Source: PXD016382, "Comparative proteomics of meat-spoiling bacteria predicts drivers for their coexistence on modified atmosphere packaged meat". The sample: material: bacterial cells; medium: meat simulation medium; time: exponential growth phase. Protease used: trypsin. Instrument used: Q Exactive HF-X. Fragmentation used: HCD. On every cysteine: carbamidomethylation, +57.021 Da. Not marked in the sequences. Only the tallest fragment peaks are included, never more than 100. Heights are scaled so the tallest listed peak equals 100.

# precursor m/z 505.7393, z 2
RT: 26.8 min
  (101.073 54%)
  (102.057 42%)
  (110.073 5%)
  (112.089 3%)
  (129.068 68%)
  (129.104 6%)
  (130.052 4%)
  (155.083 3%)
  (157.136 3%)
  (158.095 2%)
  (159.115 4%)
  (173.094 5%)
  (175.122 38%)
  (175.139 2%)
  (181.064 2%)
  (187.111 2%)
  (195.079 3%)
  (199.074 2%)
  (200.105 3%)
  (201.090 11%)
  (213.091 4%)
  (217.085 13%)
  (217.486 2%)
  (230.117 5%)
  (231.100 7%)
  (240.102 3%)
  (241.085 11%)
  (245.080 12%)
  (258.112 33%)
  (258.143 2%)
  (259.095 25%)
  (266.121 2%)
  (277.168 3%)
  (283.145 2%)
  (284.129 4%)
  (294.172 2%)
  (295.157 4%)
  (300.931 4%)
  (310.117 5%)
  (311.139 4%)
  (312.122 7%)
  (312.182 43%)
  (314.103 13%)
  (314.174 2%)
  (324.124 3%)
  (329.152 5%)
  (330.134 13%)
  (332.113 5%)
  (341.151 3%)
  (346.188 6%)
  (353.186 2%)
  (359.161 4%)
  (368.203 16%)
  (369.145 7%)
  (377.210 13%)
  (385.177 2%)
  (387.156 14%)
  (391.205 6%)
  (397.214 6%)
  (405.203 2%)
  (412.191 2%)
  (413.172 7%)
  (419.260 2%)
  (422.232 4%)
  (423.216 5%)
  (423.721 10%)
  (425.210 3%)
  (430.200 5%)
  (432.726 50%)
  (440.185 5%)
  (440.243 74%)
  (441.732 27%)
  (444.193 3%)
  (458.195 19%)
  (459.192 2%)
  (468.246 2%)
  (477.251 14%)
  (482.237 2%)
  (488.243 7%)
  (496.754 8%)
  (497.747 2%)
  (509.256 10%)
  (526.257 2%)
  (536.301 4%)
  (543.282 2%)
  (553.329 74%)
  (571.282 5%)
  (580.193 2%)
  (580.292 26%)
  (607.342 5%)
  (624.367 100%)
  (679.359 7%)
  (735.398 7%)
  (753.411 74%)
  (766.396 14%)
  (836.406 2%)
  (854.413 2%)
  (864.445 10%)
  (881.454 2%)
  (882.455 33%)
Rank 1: DESVAYGNR
Est. probability: 0.90
Other candidates: none
Elemental formula: C41H63N13O17 | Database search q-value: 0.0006 | Residues whose order the peaks leave open: D1-E2, G7-N8
Ions assigned: y1 175.122, y3 346.188, y4 509.256, y5 580.292, y6 679.359, y7 766.396, b2 245.080, b3 332.113, y1-NH3 158.095, b3-H2O 314.103, b4-H2O 413.172, a2 217.085, imm(E) 102.057, imm(R-NH3) 112.089